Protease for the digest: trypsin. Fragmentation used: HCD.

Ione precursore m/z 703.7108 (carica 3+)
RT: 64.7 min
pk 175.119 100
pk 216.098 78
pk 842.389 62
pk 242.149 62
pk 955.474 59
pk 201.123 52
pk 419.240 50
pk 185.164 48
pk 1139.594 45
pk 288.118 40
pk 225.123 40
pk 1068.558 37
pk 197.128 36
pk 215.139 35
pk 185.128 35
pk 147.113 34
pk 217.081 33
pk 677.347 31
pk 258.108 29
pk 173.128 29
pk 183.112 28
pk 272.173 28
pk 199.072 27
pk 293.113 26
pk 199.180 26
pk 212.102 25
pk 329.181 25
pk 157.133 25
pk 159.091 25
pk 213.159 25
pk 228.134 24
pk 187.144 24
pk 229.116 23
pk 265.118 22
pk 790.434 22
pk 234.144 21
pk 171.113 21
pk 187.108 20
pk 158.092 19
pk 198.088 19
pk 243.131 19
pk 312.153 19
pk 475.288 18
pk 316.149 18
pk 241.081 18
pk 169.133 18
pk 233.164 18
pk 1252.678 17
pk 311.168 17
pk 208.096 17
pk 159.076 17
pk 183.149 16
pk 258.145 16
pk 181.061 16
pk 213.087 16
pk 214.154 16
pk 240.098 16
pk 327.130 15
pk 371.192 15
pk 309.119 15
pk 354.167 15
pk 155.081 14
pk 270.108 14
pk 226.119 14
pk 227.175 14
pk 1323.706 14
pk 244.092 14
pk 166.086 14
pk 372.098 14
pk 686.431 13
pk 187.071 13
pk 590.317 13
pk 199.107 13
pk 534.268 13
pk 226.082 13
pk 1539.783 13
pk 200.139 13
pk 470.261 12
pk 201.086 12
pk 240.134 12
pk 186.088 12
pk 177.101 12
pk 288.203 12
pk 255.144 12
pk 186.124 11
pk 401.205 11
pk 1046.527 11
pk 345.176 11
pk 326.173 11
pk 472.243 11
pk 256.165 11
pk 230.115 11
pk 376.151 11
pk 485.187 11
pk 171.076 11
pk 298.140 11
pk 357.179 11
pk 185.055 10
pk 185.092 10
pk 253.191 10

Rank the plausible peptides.
IQSQLSEALAIIGNHDFPR
Conf.: confident, 99%

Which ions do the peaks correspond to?
y1: 175.119
y2: 272.173
y3: 419.240
y4: 534.268
y7: 842.389
y8: 955.474
y9: 1068.558
y10: 1139.594
y11: 1252.678
y12: 1323.706
y14: 1539.783
b2: 242.149
b3: 329.181
y1-NH3: 158.092
y2-NH3: 255.144
b2-NH3: 225.123
b3-H2O: 311.168
b3-NH3: 312.153
a2: 214.154
int ALA: 256.165
int SEA-H2O: 270.108
int SEA: 288.118
int LSEA: 401.205

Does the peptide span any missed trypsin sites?
It has none.

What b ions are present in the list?
b2 and b3.

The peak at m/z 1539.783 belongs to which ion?
It is y14 at m/z 1539.783: the last 14 residues (SEALAIIGNHDFPR), charge 1+.

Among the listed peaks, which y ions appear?
y1, y2, y3, y4, y7, y8, y9, y10, y11, y12 and y14.